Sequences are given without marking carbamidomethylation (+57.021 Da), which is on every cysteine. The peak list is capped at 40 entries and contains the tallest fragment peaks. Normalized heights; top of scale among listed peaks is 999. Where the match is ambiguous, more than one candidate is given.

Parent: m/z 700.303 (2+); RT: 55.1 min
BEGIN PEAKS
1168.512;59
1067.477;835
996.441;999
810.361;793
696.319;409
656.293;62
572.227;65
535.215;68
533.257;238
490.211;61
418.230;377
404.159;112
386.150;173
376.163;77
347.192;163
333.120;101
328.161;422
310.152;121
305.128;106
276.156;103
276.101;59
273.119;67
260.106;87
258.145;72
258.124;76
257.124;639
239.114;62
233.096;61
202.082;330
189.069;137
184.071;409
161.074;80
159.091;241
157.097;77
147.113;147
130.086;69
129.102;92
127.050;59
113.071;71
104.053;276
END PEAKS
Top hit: GSGMAWNYDAAEK - very high, 99%
PTMs: none
Cleavages seen: 10 of 12
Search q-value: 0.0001
Source protein: Glucan endo-1,3-beta-D-glucosidase (AXG93_1772s1050, A0A176WIF0)
Species: Marchantia polymorpha
Observed mass: 1398.591 Da
Assigned peaks: y1 = 147.113 | y2 = 276.156 | y3 = 347.192 | y4 = 418.230 | y5 = 533.257 | y6 = 696.319 | y7 = 810.361 | y8 = 996.441 | y9 = 1067.477 | b3 = 202.082 | b4 = 333.120 | b5 = 404.159 | y1-H2O = 129.102 | y1-NH3 = 130.086 | y2-H2O = 258.145 | y8-NH3++ = 490.211 | b2-H2O = 127.050 | b3-H2O = 184.071 | b5-H2O = 386.150 | b6-H2O = 572.227 | a4 = 305.128 | a5 = 376.163 | int(GM-CO) = 161.074 | int(GM) = 189.069 | int(AW) = 258.124 | int(GMA) = 260.106 | int(SGM) = 276.101 | imm(M) = 104.053 | imm(W) = 159.091

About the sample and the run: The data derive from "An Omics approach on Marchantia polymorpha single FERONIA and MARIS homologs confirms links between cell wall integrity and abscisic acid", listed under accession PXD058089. The sample is from Marchantia polymorpha. Recorded for this sample: run type: fraction series; material: thallus with rhizoids; pooled conditions: Tak-1, Tak-2, Mpfer-1, Mpmri-1; extract: strong cation exchange fractionation; fraction: SCX fraction 5. The peptides come from proteins digested with trypsin. Mass spectrometer: Q Exactive Plus. Fragmentation method: HCD.